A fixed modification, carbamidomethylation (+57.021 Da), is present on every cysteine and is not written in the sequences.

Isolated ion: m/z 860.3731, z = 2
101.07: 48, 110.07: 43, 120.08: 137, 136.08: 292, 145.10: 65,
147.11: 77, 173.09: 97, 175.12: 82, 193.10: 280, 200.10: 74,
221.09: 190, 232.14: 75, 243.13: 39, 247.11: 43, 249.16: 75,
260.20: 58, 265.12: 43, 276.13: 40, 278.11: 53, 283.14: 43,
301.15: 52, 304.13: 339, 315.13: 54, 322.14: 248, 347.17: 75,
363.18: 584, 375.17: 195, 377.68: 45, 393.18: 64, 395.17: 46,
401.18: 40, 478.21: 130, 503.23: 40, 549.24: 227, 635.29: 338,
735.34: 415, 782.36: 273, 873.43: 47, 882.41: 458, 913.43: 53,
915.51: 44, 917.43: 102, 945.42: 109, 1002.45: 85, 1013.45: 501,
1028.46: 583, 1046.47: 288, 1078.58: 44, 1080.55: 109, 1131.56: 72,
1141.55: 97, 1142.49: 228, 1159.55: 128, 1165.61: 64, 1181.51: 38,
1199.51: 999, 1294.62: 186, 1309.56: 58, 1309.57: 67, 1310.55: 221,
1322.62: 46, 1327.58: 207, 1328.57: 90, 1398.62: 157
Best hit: GYTAQGEMFSVADMGR
Conf.: firm
Calculated mass: 1718.7392 Da
Precursor error: -4.4 ppm
Backbone bonds with an ion: 13 of 15
Neutral mass: 1718.732 Da
Identified fragments: 175.12 (y1 +R), 232.14 (y2 +G), 363.18 (y3 +M), 478.21 (y4 +D), 549.24 (y5 +A), 735.34 (y7 +SV), 882.41 (y8 +F), 1013.45 (y9 +M), 1142.49 (y10 +E), 1199.51 (y11 +G), 1327.58 (y12 +Q), 1398.62 (y13 +A), 221.09 (b2 +GY), 322.14 (b3 +T), 393.18 (b4 +A), 1181.51 (y11-H2O), 1309.56 (y12-H2O), 1310.55 (y12-NH3), 304.13 (b3-H2O), 375.17 (b4-H2O), 503.23 (b5-H2O), 193.10 (a2), 145.10 (int(TA-CO)), 173.09 (int(TA)), 200.10 (int(AQ)), 247.11 (int(YT-H2O)), 265.12 (int(YT)), 283.14 (int(TAQ-H2O)), 301.15 (int(TAQ)), 315.13 (int(QGE)), 101.07 (immonium Q), 120.08 (immonium F), 136.08 (immonium Y)
Further peaks fit a co-eluting peptide: DERPHFYTLYLEEPDSSGHSYGPVSSEVIK [z=4] - 147.11 (y1), 260.20 (y2), 401.18 (b3), 635.29 (b5), 782.36 (b6), 915.51 (y9), 945.42 (b7), 1046.47 (b8), 1159.55 (b9), 1165.61 (y11)

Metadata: The sample: material: cells. The digest was prepared with trypsin. Spectra from Orbitrap Fusion Lumos.